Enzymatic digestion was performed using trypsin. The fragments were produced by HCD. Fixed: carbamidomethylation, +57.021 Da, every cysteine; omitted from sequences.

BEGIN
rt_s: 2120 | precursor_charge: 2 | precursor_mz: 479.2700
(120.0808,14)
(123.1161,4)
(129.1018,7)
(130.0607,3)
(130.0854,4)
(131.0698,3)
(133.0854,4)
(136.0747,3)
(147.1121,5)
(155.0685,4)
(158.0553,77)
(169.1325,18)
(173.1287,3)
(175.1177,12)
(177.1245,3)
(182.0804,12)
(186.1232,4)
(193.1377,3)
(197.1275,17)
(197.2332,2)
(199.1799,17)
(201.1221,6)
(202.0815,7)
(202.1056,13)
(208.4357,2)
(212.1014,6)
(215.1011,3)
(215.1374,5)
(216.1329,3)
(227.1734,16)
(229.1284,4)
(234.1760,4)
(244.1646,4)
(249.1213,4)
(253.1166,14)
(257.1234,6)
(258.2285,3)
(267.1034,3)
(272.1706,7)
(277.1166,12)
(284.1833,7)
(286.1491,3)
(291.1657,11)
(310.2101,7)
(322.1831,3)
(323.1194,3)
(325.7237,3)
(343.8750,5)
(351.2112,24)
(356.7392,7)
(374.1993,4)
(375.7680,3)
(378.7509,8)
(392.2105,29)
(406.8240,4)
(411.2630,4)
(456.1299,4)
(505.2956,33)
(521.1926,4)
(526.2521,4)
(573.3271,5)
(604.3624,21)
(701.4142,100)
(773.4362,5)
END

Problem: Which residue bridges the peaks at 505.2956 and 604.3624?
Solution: A gap of 99.0668 fits valine (V), residue mass 99.0684.

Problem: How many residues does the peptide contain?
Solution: Length: 9 residues.

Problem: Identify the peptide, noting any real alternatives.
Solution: [Carbamyl]-NVPVITGSK, 0.99

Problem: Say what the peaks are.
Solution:
- 147.11: y1
- 291.17: y3
- 392.21: y4
- 505.30: y5
- 604.36: y6
- 701.41: y7
- 351.21: y7²⁺
- 158.06: b1
- 257.12: b2
- 129.10: y1-H2O
- 130.09: y1-NH3
- 216.13: y2-H2O
- 374.20: y4-H2O
- 130.06: a1
- 229.13: a2
- 169.13: internal VP-CO
- 197.13: internal VP
- 215.14: internal IT
- 310.21: internal PVI

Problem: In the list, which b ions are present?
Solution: b1 and b2.

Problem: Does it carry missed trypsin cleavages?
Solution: It has none.